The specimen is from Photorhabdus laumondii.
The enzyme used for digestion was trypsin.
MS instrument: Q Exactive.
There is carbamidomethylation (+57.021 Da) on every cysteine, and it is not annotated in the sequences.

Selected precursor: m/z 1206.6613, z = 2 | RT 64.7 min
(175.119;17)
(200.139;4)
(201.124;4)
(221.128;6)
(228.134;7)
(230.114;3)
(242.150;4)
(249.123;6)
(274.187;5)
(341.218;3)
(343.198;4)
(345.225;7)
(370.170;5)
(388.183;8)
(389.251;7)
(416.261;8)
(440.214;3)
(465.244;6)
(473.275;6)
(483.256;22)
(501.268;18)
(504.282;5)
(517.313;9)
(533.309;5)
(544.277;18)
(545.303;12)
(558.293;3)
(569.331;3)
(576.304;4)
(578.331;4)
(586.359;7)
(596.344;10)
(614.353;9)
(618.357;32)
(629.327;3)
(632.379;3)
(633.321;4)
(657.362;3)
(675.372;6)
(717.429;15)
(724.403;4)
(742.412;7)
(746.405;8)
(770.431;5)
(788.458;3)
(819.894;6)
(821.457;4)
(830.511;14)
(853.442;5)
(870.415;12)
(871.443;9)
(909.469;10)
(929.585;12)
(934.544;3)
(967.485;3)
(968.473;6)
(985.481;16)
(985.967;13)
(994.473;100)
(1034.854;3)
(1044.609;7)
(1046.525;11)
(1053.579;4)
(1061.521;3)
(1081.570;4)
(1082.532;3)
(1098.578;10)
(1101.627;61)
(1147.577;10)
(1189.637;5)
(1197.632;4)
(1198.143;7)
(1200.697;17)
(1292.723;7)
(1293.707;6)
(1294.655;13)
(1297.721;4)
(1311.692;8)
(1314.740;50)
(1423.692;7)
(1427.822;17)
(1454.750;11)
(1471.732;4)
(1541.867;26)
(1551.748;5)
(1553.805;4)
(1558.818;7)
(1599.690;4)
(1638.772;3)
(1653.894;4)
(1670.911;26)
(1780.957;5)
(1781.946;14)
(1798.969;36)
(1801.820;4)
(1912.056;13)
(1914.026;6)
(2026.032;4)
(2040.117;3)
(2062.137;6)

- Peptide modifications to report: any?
  Nope.

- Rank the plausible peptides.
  {"IGTTGAIQENINVGDVLVTTAAVR": "99%"}

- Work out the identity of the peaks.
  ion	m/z
y1	175.119
y2	274.187
y3	345.225
y4	416.261
y5	517.313
y6	618.357
y7	717.429
y8	830.511
y9	929.585
y10	1044.609
y11	1101.627
y12	1200.697
y13	1314.740
y14	1427.822
y15	1541.867
y16	1670.911
y17	1798.969
y18	1912.056
y20	2040.117
b6	501.268
b7	614.353
b8	742.412
b11	1098.578
b13	1311.692
y13-NH3	1297.721
y16-NH3	1653.894
y17-H2O	1780.957
y17-NH3	1781.946
b6-H2O	483.256
b7-H2O	596.344
b8-H2O	724.403
b9-H2O	853.442
b10-H2O	967.485
b10-NH3	968.473
b13-NH3	1294.655
a6	473.275
a7	586.359
prec-NH3++	1198.143
NI-CO internal	200.139
VT internal	201.124
NI internal	228.134
TGA internal	230.114
IQ internal	242.150
TGAI internal	343.198